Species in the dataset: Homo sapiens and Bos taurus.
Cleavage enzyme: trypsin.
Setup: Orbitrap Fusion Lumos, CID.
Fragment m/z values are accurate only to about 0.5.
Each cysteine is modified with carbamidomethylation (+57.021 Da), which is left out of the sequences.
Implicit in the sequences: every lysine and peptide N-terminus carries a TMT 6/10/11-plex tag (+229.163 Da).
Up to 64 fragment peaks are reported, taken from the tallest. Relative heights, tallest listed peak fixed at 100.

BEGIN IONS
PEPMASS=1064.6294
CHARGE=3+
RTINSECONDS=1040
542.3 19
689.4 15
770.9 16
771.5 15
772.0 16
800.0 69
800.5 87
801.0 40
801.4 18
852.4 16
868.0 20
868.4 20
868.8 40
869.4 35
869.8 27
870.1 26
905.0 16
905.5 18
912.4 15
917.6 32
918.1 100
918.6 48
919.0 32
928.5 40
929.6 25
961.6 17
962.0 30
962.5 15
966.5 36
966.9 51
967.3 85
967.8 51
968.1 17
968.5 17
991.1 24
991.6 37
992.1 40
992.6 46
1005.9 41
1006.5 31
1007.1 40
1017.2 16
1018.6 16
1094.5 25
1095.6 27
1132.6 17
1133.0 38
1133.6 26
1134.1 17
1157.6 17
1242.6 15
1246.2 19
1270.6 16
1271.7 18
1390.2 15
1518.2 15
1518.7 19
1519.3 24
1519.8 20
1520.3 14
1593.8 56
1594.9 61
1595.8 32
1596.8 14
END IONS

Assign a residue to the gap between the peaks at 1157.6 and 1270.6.
The gap equals 113.0 and corresponds to leucine or isoleucine (L/I), which has a residue mass of 113.1.

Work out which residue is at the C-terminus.
Arginine, symbol R.

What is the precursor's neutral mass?
The calculation (m/z − 1.00728) × 3 returns 3190.866 Da.

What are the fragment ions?
542.3 b3, 689.4 b4, 800.0 b9^2, 852.4 b5, 905.5 b11^2, 928.5 y8, 929.6 y8 isotope, 962.0 b12^2, 1094.5 b7, 1133.0 b15^2, 1157.6 y10, 1246.2 b17^2, 1270.6 y11, 1390.2 y21^2, 1593.8 y14, 1594.9 y14 isotope

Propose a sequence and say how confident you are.
AIQFYLEFKPLLLNDLLMVLSPR
Posterior probability: 0.99

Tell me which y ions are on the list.
y8, y10, y11, y14 and y21.

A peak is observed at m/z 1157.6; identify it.
m/z 1157.6 is assigned as y10, that is, the last 10 residues (NDLLMVLSPR), charge 1+.